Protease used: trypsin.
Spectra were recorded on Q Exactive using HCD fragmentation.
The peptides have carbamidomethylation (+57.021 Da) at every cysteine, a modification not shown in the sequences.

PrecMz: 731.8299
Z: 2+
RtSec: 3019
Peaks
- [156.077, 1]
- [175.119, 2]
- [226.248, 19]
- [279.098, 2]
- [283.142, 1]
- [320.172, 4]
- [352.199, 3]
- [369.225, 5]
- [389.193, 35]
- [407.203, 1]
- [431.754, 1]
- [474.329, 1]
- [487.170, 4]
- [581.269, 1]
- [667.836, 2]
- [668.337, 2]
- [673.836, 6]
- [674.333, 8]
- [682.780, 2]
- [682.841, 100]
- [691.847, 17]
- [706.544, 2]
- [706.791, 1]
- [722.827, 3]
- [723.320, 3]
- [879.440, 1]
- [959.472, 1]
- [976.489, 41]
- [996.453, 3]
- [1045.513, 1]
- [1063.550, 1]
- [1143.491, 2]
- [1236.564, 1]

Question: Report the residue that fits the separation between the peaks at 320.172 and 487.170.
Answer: Gap 166.998: serine (S) with phosphorylation, residue mass 166.998.

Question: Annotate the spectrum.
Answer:
mz,ion
175.119,y(1)
320.172,b(2)
352.199,y(3)-NH3
369.225,y(3)
389.193,b(3)-H3PO4
487.170,b(3)
682.841,prec-H3PO4 2+
722.827,prec-H2O 2+
723.320,prec-NH3 2+
879.440,y(7)
959.472,y(8)-NH3
976.489,y(8)
996.453,b(8)-H3PO4
1045.513,y(9)-H3PO4
1143.491,y(9)

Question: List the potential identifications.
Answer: RYS(ph)PPYYSPPR
Conf.: very strong

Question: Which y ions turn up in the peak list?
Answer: y1, y3, y7, y8 and y9.